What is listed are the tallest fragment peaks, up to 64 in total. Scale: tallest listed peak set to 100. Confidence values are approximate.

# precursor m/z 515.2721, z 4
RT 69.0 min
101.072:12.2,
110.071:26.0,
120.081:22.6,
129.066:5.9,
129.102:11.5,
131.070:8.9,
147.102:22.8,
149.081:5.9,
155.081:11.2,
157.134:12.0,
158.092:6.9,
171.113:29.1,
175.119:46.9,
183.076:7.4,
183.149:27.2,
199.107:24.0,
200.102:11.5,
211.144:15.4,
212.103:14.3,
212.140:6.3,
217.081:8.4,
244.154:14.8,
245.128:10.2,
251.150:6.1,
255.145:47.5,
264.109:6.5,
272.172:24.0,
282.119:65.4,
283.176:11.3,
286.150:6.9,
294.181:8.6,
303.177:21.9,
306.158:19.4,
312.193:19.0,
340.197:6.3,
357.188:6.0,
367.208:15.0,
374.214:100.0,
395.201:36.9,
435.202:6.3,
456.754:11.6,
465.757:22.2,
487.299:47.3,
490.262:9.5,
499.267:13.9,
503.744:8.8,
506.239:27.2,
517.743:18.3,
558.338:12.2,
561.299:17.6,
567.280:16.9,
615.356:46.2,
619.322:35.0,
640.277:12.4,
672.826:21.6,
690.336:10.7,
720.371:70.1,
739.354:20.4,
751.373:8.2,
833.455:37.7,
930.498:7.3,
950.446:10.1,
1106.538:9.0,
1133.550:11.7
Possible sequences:
- SGHLPGYQGHVPGGVGAIAQR [secure, 99%]
Modified residues: none; Elemental formula: C90H140N30O26; Calculated monoisotopic mass: 2057.0555 Da; Precursor mass error: +1.8 ppm; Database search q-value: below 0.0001; Taxon: Chlamydomonas reinhardtii; Observed mass: 2057.059 Da; Order taken from the database: S1-H3, P5-H10, P12-G14
Identified fragments: 101.07 [imm(Q)], 110.07 [imm(H)], 129.07 [int(GA)], 155.08 [int(PG)], 158.09 [y1-NH3+], 175.12 [y1+], 183.15 [int(LP-CO)], 200.10 [int(AQ)], 211.14 [int(LP)], 212.10 [int(PGG)], 244.15 [y4++], 251.15 [int(HL)], 264.11 [b3-H2O+], 282.12 [b3+], 286.15 [y2-NH3+], 303.18 [y2+], 357.19 [y3-NH3+], 367.21 [a4+], 374.21 [y3+], 395.20 [b4+], 487.30 [y4+], 517.74 [b10++], 558.34 [y5+], 567.28 [b11++], 615.36 [y6+], 672.83 [b14++], 1133.55 [b11+]

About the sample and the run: The material is from Chlamydomonas reinhardtii. Recorded for this sample: strain: 21gr (CC-1690, mt+); genotype: wild type; material: cilia. Protein cleavage by trypsin. Fragmentation was carried out by HCD, with Q Exactive HF as the instrument.